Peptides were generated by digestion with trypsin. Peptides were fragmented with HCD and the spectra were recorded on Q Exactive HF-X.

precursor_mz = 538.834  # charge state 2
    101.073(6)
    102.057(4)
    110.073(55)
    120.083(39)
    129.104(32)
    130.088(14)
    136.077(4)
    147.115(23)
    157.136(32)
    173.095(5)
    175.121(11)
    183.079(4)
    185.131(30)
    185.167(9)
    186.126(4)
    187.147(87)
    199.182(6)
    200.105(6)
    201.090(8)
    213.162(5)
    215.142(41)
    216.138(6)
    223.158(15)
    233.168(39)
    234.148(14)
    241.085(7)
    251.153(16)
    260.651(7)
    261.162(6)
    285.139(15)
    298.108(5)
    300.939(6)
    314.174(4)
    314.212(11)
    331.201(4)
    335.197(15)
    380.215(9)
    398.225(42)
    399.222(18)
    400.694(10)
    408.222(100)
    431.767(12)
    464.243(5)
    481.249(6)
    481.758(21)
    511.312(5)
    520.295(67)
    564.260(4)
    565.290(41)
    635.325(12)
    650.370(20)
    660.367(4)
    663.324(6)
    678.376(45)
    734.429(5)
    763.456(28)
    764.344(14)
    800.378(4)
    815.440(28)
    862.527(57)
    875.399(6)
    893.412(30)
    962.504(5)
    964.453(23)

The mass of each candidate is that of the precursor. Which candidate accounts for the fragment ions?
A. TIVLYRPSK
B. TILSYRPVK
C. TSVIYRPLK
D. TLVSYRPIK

Best fit: A

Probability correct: 99%
Ion assignments:
- y1-H2O, 129.104
- y1-NH3, 130.088
- imm(Y), 136.077
- y1, 147.115
- a2, 187.147
- b2, 215.142
- y2-H2O, 216.138
- y2, 234.148
- y3-NH3, 314.174
- b3, 314.212
- y3, 331.201
- y7^2, 431.767
- y5, 650.370
- y6, 763.456
- y7, 862.527
Likely also present: LFHITETSK, charge 2, m/z 538.30; its peaks: b2 261.162, y3 335.197, b3 398.225, y4 464.243, b4 511.312, y5 565.290, y6 678.376, y7 815.440, y8 962.504